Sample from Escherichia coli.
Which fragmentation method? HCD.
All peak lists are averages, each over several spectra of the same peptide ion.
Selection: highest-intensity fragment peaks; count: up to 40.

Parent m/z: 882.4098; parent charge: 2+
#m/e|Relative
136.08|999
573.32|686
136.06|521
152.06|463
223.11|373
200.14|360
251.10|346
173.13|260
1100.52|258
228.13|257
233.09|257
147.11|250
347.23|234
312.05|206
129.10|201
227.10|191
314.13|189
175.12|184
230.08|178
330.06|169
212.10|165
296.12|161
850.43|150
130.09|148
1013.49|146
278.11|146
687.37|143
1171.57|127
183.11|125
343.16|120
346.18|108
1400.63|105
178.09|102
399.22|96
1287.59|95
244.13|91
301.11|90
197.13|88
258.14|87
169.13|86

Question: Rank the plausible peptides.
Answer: YSLNDASYYNPESIK, near certain, 99%

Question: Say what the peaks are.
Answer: {"y1-H2O": 129.10, "y1-NH3": 130.09, "imm(Y)": 136.08, "y1": 147.11, "internal LN-CO": 200.14, "internal NP": 212.10, "a2": 223.11, "internal PE": 227.10, "internal LN": 228.13, "internal ND": 230.08, "b2-H2O": 233.09, "b2": 251.10, "internal YN": 278.11, "internal PES-H2O": 296.12, "internal NDA": 301.11, "internal PES": 314.13, "internal LND": 343.16, "b3-H2O": 346.18, "y3": 347.23, "y5": 573.32, "y6": 687.37, "y7": 850.43, "y8": 1013.49, "y9": 1100.52, "y10": 1171.57, "y12": 1400.63}